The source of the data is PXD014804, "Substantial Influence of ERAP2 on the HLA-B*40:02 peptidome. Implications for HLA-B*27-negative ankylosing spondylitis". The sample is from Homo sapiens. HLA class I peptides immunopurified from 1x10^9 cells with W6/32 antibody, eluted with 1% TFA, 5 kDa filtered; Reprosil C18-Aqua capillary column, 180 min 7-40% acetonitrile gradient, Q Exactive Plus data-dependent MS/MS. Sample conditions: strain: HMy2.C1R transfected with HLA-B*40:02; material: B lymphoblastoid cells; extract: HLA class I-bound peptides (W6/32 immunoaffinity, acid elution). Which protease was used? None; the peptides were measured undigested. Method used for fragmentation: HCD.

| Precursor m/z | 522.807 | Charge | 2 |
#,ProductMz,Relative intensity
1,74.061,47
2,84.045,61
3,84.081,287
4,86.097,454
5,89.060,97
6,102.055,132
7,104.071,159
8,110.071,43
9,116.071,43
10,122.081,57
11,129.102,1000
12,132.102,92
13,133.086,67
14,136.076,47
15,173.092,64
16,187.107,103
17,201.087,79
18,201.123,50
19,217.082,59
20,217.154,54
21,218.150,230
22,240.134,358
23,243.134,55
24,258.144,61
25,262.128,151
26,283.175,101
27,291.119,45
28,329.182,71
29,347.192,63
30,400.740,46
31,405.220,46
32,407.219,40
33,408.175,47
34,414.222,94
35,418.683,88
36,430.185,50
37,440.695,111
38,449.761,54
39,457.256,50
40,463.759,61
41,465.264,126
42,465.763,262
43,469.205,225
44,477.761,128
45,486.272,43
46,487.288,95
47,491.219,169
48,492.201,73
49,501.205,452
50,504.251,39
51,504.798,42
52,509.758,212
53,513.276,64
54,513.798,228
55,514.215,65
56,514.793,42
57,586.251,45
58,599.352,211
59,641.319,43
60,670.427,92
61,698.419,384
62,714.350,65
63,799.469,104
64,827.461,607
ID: REVTIVEKA (0.98)
Modifications: none | Formula: C45H81N13O15 | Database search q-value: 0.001 | Measured neutral mass: 1043.599 Da | Order not fixed by the main ion series: R1-T4, K8-A9
Peak assignments:
- imm(T), 74.061
- imm(E-H2O), 84.045
- imm(K-NH3), 84.081
- imm(L/I), 86.097
- imm(E), 102.055
- y2-NH3, 201.123
- y2, 218.150
- y3-H2O, 329.182
- y3, 347.192
- b4, 486.272
- parent-H2O++, 513.798
- b5, 599.352
- a6, 670.427
- b6, 698.419
- a7, 799.469
- b7, 827.461